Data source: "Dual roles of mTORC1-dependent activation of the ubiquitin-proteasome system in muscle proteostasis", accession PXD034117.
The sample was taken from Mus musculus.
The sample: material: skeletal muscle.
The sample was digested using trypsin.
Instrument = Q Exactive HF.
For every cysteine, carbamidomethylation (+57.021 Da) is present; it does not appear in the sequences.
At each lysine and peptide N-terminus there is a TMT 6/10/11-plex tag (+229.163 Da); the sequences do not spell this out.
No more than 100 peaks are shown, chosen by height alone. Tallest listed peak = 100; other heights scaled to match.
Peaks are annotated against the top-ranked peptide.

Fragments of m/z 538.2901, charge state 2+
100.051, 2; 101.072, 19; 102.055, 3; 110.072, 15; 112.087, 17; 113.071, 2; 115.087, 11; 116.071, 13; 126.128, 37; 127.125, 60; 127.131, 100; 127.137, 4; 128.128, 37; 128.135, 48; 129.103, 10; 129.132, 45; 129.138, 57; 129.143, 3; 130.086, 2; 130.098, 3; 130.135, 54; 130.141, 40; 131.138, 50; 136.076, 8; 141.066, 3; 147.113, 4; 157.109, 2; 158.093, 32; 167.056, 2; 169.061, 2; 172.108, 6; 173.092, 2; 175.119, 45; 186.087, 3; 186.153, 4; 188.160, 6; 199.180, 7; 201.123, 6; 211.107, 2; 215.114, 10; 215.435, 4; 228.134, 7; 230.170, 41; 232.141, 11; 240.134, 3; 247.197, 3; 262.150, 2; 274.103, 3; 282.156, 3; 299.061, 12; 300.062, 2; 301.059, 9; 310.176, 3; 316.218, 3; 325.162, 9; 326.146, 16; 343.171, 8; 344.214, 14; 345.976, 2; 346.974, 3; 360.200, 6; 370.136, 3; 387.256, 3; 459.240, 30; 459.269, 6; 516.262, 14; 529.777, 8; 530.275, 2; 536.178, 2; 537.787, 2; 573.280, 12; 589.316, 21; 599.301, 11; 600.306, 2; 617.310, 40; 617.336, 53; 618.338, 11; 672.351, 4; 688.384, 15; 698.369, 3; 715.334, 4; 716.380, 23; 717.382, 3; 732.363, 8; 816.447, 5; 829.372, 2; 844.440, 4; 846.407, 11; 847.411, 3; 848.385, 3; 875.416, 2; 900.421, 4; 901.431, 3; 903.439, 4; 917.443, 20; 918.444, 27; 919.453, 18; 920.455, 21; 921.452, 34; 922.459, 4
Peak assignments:
| m/z | ion |
|---|---|
| 175.119 | y1+ +R |
| 232.141 | y2+ +G |
| 360.200 | y3+ +Q |
| 459.269 | y4+ +V |
| 617.336 | y6+ +GT |
| 732.363 | y7+ +D |
| 344.214 | b1+ +N |
| 459.240 | b2+ +D |
| 516.262 | b3+ +G |
| 617.310 | b4+ +T |
| 716.380 | b5+ +V |
| 844.440 | b6+ +Q |
| 157.109 | y1-H2O+ |
| 158.093 | y1-NH3+ |
| 215.114 | y2-NH3+ |
| 343.171 | y3-NH3+ |
| 715.334 | y7-NH3+ |
| 599.301 | b4-H2O+ |
| 698.369 | b5-H2O+ |
| 316.218 | a1+ |
| 589.316 | a4+ |
| 688.384 | a5+ |
| 816.447 | a6+ |
| 529.777 | precursor-NH3++ |
| 186.087 | internal QG |
| 201.123 | internal TV |
| 228.134 | internal VQ |
| 274.103 | internal DGT |
| 101.072 | imm Q |
| 112.087 | imm R-NH3 |
| 230.170 | intact tag |
| 126.128 | reporter |
| 127.125 | reporter |
| 127.131 | reporter |
| 127.137 | reporter |
| 128.128 | reporter |
| 128.135 | reporter |
| 129.132 | reporter |
| 129.138 | reporter |
| 129.143 | reporter |
| 130.135 | reporter |
| 130.141 | reporter |
| 131.138 | reporter |
| 530.275 | precursor-NH3++ iso1 |
| 600.306 | b4-H2O+ iso1 |
| 618.338 | y6+ iso1 |
| 717.382 | b5+ iso1 |
Sequence: NDGTVQGR (99%)
Modifications: only the fixed ones
Calculated mass: 1074.5621 Da
Mass error: +3.3 ppm
Intensity explained: 74%
Bonds covered: 7 of 7
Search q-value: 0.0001
Protein: Dynactin subunit 1 (Dctn1, O08788)